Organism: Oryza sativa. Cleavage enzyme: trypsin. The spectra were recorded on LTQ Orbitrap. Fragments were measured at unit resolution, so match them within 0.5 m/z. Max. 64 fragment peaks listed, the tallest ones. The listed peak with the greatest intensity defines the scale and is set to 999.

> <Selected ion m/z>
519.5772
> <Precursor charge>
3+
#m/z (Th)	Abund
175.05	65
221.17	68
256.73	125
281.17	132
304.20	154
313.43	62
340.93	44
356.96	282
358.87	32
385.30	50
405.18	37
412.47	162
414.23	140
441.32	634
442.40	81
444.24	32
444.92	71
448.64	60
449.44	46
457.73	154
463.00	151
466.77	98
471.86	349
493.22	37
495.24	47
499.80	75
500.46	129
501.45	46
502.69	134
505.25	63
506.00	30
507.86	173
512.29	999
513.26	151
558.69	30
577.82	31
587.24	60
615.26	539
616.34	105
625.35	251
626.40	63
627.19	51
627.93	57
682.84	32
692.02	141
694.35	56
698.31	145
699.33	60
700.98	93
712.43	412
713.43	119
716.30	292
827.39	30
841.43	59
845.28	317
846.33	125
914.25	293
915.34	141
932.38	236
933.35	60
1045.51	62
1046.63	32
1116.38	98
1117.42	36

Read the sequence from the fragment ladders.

The precursor at m/z 519.5772, charge 3+, has a neutral mass of 1555.710 Da.

Reading from the C-terminal end, the y series starts at water plus a proton (19.018):
y1 175.05: +156.03 = R
y2 304.20: +129.15 = E
y3 441.32: +137.12 = H
y4 512.29: +70.97 = A
y5 625.35: +113.06 = L/I
y6 712.43: +87.08 = S
y7 841.43: +129.00 = E
Last y -> MH+ (whole peptide): 715.29 = a gap of unknown composition

b ions in order from the N-terminus, measured from a proton (1.007):
b(n) 385.30: +384.29 = a gap of unknown composition
b(n) 615.26: +229.96 = a gap consistent with D + D, or E + T, or M + V
b(n) 716.30: +101.04 = T
b(n) 845.28: +128.98 = E
b(n) 932.38: +87.10 = S
b(n) 1045.51: +113.13 = L/I

Partial sequence: <384.29><229.96>TESLAHER. L stands for leucine or isoleucine, which have the same mass.

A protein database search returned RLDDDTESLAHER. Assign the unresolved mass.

384.29: RLD, 384.212 by calculation
229.96: DD, 230.054 by calculation
Total: 1555.723 Da calculated, 1555.710 Da from the precursor.

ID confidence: 99%
Fragment matches:
- y4, 512.29
- y3, 441.32
- b5, 615.26
- y6, 712.43
- y8 2+, 471.86
- b7, 845.28
- b6, 716.30
- y6 2+, 356.96
- y5, 625.35
- b8, 932.38
- b8-H2O 2+, 457.73
- y2, 304.20
- y8-H2O 2+, 463.00
- y4 isotope, 513.26
- b6-H2O, 698.31
- b12 2+ or y12-H2O 2+, 692.02
- b7-H2O 2+, 414.23
- y7 3+, 281.17
- y4 2+, 256.73
- b7 isotope, 846.33
- y6 isotope, 713.43
- b5 isotope, 616.34
- b8 2+, 466.77
- y12 2+, 700.98
- y3 isotope, 442.40
- y3 2+, 221.17
- y1, 175.05
- y5 isotope, 626.40
- b9, 1045.51
- b8 isotope, 933.35
- y7, 841.43
- y6-H2O, 694.35
- b3, 385.30
- y4-NH3, 495.24
- b9 isotope, 1046.63
- b12-H2O 2+, 682.84
- b6 2+, 358.87
- y10-H2O 2+, 577.82
- b7-H2O, 827.39
- b10 2+, 558.69